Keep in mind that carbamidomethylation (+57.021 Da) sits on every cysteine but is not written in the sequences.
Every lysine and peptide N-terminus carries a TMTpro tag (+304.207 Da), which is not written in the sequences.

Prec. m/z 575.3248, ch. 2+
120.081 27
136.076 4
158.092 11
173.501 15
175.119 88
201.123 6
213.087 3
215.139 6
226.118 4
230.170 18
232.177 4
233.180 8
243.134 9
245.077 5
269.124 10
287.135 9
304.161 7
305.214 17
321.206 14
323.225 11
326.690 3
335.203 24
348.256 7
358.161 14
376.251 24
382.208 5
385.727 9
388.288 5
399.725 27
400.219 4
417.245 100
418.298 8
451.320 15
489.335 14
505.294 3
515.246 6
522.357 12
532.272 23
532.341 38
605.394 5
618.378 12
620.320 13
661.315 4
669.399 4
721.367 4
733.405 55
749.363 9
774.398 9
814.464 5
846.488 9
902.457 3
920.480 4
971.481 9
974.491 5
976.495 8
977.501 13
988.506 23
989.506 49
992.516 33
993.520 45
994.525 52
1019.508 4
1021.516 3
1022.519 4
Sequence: ALEDLER (0.80); ALEDIER (0.20)
The sequence fits with Ile and with Leu.
Matched peaks for the leading candidate: 158.092 is y1-NH3, 175.119 is y1, 287.135 is y2-NH3, 304.161 is y2, 305.214 is intact tag, 348.256 is a1, 358.161 is internal LED, 376.251 is b1, 400.219 is y3-NH3, 417.245 is y3, 489.335 is b2, 515.246 is y4-NH3, 532.272 is y4, 618.378 is b3, 661.315 is y5, 733.405 is b4, 774.398 is y6, 846.488 is b5

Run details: Sampled organism(s): Rattus norvegicus. Conditions of this sample: material: whole brain. The digest was prepared with trypsin. The mass spectrometer used was Orbitrap Fusion, with HCD as the fragmentation method.